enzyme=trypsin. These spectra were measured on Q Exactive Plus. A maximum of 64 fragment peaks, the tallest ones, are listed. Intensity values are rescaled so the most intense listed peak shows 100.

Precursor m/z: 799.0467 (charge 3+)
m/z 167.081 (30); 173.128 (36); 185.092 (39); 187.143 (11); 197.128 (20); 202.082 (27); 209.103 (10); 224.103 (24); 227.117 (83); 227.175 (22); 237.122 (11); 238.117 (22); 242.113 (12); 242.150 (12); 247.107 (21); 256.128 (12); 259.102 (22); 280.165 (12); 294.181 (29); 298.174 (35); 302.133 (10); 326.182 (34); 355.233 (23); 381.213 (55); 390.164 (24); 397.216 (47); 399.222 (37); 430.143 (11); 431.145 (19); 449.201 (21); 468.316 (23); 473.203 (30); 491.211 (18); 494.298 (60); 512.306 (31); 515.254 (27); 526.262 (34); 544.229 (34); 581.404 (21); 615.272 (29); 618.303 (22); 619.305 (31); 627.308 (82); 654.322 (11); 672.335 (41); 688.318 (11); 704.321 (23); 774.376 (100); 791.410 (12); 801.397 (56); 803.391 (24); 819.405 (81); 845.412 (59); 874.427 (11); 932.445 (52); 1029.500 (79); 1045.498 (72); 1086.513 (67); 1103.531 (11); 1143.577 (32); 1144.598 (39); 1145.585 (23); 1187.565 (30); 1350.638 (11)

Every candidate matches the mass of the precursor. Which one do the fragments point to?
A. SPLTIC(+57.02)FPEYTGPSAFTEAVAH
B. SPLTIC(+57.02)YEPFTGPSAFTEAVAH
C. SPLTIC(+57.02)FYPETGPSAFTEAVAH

SPLTIC(+57.02)FPEYTGPSAFTEAVAH, labeled A. Looking at matched b and y ions, we get 20 for A, 17 for B and 18 for C.

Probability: 99%
Matched peaks: 227.117 y2, 326.182 y3, 397.216 y4, 526.262 y5, 627.308 y6, 774.376 y7, 845.412 y8, 932.445 y9, 1029.500 y10, 515.254 y10^2+, 1086.513 y11, 1187.565 y12, 1350.638 y13, 185.092 b2, 298.174 b3, 399.222 b4, 512.306 b5, 672.335 b6, 819.405 b7, 1045.498 b9, 209.103 y2-H2O, 167.081 b2-H2O, 280.165 b3-H2O, 381.213 b4-H2O, 494.298 b5-H2O, 654.322 b6-H2O, 801.397 b7-H2O, 791.410 a7, 224.103 int(GPS-H2O), 238.117 int(TGP-H2O), 242.113 int(GPS), 242.150 int(AVA), 256.128 int(TGP), 302.133 int(TEA), 390.164 int(PEY), 449.201 int(AFTE), 491.211 int(PEYT)